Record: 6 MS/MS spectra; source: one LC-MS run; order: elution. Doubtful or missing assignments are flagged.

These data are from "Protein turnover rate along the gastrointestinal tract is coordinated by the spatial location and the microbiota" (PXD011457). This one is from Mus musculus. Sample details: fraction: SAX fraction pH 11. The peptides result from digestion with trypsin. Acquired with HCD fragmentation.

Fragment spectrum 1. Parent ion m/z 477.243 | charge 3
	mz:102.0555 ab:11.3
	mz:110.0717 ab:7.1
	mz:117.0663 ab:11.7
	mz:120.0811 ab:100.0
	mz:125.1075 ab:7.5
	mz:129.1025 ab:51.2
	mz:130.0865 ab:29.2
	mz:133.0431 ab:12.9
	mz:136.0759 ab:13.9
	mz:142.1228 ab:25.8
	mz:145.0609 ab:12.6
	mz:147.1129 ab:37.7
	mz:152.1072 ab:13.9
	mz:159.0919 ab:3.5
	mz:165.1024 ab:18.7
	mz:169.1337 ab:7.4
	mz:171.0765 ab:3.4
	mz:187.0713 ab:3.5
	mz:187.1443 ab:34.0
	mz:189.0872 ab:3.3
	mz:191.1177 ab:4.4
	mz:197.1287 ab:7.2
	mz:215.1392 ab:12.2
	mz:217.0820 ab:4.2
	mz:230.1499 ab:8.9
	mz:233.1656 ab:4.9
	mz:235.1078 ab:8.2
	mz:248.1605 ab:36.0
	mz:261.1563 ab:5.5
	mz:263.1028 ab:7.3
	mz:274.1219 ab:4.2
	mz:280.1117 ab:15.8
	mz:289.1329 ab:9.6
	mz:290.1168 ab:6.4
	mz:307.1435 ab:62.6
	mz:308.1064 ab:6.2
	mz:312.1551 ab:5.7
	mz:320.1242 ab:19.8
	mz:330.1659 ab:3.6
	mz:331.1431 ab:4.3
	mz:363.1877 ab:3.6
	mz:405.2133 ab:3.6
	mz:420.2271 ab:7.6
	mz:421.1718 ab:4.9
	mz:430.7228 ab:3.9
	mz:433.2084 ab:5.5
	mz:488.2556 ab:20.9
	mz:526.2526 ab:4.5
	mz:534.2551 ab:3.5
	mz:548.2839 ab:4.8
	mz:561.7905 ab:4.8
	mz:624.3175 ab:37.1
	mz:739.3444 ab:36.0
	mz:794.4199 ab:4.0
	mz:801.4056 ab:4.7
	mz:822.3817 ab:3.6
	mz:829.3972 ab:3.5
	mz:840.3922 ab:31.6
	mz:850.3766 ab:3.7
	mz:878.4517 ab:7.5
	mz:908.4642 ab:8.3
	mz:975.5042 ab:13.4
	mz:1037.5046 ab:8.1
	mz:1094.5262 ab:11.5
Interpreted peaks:
mz,ion
120.08,imm. F
129.10,y1-18
147.11,y1
248.16,y2
130.09,y1-17
136.08,imm. Y
145.06,b2
117.07,a2
102.06,imm. E
230.15,y2-18
526.25,y4
363.19,y3
Plausible peptides:
1) SGENFRLVYDTK isolated at M+1 (0.85)
Elemental formula: C63H97N17O21 | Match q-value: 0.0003 | Source protein: 40S ribosomal protein S4 (Rps4l, Q3V1Z5) | Species: Mus musculus

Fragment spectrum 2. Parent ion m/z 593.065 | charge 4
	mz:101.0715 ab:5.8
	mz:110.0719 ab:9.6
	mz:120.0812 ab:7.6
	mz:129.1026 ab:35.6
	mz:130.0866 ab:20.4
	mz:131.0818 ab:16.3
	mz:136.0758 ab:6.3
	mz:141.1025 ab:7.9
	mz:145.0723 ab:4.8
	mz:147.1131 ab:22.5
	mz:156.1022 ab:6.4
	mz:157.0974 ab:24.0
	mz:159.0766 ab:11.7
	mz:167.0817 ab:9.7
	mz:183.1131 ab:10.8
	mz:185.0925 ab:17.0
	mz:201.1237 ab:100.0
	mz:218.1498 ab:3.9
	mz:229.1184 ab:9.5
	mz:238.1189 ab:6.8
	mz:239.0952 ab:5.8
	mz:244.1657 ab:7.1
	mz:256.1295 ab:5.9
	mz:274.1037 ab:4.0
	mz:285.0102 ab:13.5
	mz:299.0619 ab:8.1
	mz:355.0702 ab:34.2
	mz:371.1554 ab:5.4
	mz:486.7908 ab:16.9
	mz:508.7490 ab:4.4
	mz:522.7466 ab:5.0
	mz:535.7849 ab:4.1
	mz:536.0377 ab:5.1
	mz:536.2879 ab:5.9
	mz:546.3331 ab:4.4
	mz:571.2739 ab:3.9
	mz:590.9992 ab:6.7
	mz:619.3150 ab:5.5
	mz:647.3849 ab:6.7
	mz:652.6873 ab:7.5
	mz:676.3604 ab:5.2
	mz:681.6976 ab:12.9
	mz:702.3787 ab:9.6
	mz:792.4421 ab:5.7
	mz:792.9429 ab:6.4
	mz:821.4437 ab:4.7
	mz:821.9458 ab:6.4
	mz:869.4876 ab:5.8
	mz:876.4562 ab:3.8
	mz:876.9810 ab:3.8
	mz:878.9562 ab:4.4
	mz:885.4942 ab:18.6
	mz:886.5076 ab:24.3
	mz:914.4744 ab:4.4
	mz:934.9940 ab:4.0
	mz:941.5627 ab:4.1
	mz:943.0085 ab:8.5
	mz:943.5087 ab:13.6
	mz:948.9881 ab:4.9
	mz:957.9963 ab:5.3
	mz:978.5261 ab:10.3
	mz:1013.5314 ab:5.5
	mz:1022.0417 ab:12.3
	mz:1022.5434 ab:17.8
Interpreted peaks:
mz,ion
201.12,a2
129.10,y1-18
886.51,y8
157.10,int(PS-28)
147.11,y1
130.09,y1-17
885.49,y15(2+)
1022.54,y18(2+) 13C
185.09,int(PS)
131.08,int(SA-28)
943.51,y16(2+) 13C
681.70,y18(3+)
1022.04,y18(2+)
159.08,int(SA)
978.53,y17(2+)
167.08,int(PS-18)
110.07,imm. H
229.12,b2
943.01,y16(2+)
652.69,y17(3+)
238.12,int(PSA-18)
792.94,y13(2+) 13C
136.08,imm. Y
536.29,y19(4+) 13C2
256.13,int(PSA)
101.07,imm. Q
869.49,y8-17
792.44,y13(2+)
1013.53,y18-17(2+)
371.16,int(PSAD)
536.04,y19(4+) 13C
535.78,y19(4+)
274.10,int(SAD)
876.98,y15-17(2+)
Plausible peptides:
1) DLPSADSVQYRHLPSRGITQK isolated at M+1 (0.90)
Elemental formula: C102H166N32O33 | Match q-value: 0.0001 | Source protein: MKIAA0225 protein (Nup205, Q6ZQG1) | Species: Mus musculus

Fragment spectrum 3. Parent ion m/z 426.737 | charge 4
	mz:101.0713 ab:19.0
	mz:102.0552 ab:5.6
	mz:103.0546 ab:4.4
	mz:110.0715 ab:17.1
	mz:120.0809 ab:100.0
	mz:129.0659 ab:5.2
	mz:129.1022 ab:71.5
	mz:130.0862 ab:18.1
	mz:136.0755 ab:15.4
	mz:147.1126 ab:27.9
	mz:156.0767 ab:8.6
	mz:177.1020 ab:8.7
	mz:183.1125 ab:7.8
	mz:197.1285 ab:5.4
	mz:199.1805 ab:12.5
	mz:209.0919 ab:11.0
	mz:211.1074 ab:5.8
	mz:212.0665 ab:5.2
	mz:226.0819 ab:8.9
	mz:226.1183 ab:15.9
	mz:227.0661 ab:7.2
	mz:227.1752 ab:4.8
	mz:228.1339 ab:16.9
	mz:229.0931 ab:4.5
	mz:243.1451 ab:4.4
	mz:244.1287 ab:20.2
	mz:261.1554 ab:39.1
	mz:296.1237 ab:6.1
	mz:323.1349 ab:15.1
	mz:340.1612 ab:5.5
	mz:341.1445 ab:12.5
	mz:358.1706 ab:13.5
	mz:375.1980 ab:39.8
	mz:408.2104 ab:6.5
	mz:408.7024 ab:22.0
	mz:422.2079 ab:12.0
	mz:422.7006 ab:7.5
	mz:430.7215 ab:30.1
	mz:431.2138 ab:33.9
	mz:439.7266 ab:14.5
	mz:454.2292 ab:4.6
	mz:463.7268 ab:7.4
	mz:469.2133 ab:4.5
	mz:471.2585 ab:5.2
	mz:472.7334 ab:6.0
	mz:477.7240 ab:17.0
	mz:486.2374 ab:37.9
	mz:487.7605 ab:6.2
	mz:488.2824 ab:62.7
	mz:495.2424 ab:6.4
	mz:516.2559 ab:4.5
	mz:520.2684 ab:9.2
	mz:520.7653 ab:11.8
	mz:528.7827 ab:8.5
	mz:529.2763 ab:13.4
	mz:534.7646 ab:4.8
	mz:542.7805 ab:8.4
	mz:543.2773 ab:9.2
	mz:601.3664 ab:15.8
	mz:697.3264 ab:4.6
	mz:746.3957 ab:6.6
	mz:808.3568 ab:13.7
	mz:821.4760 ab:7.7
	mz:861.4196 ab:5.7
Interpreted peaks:
mz,ion
120.08,imm. F
129.10,y1-18
488.28,y4
375.20,y3
261.16,y2
486.24,b8-18(2+)
431.21,b7(2+)
147.11,y1
244.13,y2-17
101.07,a1
130.09,y1-17
228.13,int(LN)
601.37,y5
358.17,y3-17
529.28,int(DKRE)
199.18,int(LL-28)
422.21,b7-18(2+)
543.28,b9-17(2+)
226.08,b2-18
542.78,b9-18(2+)
422.70,b7-17(2+)
227.07,b2-17
495.24,b8(2+)
861.42,b7
102.06,imm. E
471.26,y4-17
227.18,int(LL)
697.33,b6-17
229.09,int(NN)
243.15,y2-18
Plausible peptides:
1) QDKREGFQLLLNNK isolated at M+1 (0.99)
Elemental formula: C74H123N23O23 | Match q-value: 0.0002 | Source protein: Regulator of microtubule dynamics protein 3 (Rmdn3, Q3UJU9) | Species: Mus musculus

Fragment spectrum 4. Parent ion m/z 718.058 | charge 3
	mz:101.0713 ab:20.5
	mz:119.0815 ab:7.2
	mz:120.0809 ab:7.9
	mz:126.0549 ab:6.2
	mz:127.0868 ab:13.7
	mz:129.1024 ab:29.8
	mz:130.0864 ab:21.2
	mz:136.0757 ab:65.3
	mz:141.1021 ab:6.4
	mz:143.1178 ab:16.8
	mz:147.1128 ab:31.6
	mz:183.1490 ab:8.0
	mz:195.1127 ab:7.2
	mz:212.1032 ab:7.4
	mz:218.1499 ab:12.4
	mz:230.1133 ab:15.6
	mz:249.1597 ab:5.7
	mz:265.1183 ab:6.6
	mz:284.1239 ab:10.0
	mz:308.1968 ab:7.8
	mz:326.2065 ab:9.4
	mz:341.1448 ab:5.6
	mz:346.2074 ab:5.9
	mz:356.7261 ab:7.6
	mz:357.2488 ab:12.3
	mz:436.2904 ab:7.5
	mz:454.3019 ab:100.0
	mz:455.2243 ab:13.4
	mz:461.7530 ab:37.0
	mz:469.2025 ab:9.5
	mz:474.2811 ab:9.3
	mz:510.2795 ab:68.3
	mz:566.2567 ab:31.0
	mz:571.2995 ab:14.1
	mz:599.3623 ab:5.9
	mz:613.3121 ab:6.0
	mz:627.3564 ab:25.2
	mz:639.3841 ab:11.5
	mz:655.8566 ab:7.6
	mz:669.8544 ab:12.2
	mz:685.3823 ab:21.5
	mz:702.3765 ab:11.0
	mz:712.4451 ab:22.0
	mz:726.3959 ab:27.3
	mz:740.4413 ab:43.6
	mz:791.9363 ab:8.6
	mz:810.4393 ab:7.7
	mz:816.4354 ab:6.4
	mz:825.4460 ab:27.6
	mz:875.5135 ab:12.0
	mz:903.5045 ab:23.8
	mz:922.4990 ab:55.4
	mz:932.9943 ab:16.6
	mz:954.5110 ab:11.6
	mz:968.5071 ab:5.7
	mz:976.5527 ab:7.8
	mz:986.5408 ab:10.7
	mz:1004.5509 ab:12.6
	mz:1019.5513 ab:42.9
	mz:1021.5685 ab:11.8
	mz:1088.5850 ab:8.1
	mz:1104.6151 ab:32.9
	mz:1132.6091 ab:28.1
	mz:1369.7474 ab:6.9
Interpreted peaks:
mz,ion
454.30,y4
510.28,y10(2+)
136.08,imm. Y
922.50,y9
740.44,b7
1019.55,y10
461.75,y9(2+)
1104.62,a10
147.11,y1
566.26,int(PPGEGQ)
129.10,y1-18
1132.61,b10
825.45,y8
627.36,b6
903.50,b8
712.45,a7
130.09,y1-17
101.07,imm. Q
143.12,a2
230.11,int(TQ)
1004.55,b9
357.25,y3
875.51,a8
639.38,y6
986.54,b9-18
284.12,int(PGE)
469.20,int(PGEGQ)
308.20,int(PPI)
976.55,a9
436.29,y4-18
212.10,int(TQ-18)
195.11,int(PP)
265.12,int(YT)
599.36,a6
341.14,int(PGEG)
Plausible peptides:
1) GITRAQLYTQPPGEGQPPIK isolated at M+1 (0.99)
Elemental formula: C96H155N27O29 | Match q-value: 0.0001 | Source protein: Protein FAM83E (Fam83e, Q80XS7) | Species: Mus musculus

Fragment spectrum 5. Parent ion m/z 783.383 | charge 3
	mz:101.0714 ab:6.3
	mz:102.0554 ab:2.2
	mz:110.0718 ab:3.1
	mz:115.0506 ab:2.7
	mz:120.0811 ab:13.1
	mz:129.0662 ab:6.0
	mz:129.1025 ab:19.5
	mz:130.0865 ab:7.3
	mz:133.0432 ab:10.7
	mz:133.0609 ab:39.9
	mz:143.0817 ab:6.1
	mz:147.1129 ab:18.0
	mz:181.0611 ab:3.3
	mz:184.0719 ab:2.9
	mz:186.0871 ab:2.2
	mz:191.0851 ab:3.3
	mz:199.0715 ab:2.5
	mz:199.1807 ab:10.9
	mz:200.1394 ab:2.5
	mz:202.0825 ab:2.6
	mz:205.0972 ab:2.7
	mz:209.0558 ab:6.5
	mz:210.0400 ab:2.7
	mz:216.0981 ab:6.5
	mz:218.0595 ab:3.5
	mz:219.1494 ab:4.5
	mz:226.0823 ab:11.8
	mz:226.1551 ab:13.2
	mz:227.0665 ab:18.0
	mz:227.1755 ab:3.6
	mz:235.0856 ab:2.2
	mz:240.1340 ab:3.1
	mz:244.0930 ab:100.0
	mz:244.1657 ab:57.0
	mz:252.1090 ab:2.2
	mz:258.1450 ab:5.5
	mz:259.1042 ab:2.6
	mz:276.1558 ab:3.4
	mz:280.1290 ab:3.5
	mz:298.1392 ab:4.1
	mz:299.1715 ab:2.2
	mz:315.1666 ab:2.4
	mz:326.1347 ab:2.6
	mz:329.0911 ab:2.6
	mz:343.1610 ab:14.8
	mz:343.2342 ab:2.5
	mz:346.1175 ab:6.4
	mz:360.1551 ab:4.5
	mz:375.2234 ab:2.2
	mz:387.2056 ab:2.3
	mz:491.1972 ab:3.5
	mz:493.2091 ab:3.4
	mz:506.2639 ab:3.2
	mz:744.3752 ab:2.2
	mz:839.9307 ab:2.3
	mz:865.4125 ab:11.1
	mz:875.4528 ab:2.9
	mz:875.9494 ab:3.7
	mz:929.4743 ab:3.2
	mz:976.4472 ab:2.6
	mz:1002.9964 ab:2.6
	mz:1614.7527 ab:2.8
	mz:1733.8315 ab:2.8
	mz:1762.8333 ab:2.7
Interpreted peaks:
mz,ion
244.09,b2
244.17,y2
129.10,y1-18
147.11,y1
227.07,b2-17
343.16,b3
226.16,y2-18
120.08,imm. F
226.08,b2-18
133.04,imm. C(cam)
130.09,y1-17
216.10,a2
101.07,imm. Q
258.15,int(GTV)
506.26,y9-18(2+)
240.13,int(GTV-18)
184.07,int(SN-18)
205.10,int(FG)
326.13,b3-17
202.08,int(SN)
259.10,int(GSN)
343.23,y3
315.17,a3
102.06,imm. E
299.17,int(NLA)
186.09,int(AN)
Plausible peptides:
1) DQVFGSNLANLC(cam)QREN(deam)GTVPK (0.50)
2) DQVFGSNLANLC(cam)QRENGTVPK isolated at M+1 (0.25)
3) DQVFGSNLAN(deam)LC(cam)QRENGTVPK (0.10)
The extra dalton could be deamidation or an isotope peak.
Source protein: Rho GTPase-activating protein 12 (Arhgap12, Q8C0D4) | Species: Mus musculus

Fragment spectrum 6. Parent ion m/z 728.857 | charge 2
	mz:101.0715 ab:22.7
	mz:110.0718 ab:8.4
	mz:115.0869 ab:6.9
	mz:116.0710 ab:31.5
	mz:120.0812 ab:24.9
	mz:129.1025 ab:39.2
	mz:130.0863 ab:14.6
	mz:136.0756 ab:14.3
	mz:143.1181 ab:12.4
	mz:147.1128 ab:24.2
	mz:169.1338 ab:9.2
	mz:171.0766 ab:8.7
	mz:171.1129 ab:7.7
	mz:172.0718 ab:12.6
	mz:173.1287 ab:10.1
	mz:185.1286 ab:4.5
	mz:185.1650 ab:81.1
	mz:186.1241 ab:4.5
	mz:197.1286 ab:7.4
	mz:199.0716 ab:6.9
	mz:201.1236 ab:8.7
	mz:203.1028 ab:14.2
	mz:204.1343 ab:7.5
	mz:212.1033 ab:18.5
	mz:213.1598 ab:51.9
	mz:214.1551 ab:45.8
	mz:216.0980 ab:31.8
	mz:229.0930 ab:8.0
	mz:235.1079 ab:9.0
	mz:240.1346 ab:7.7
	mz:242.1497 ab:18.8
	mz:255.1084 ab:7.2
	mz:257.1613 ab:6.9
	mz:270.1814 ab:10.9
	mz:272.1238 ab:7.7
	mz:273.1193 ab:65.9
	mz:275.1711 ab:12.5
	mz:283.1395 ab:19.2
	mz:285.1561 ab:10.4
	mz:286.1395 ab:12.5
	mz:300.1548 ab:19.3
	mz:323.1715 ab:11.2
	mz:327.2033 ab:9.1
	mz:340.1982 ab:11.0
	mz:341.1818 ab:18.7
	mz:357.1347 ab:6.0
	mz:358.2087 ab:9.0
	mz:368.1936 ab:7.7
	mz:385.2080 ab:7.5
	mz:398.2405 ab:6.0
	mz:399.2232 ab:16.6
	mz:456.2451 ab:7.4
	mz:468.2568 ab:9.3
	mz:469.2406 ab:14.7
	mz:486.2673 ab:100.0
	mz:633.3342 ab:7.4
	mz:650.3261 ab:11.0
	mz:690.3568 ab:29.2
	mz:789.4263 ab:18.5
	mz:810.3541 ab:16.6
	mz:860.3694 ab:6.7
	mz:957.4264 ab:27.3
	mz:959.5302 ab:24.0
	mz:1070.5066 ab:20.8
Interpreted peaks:
mz,ion
273.12,b3
216.10,b2
116.07,y1
957.43,y8
120.08,imm. F
1070.51,y9
810.35,y7
203.10,y2
650.33,y6
285.16,int(NGI)
368.19,b4-18
272.12,y3-18
255.11,b3-18
199.07,b2-17
398.24,int(NGIL)
Plausible peptides:
1) TNGILFC(cam)GRFSSP isolated at M+1 (0.99)
Elemental formula: C64H98N18O19S | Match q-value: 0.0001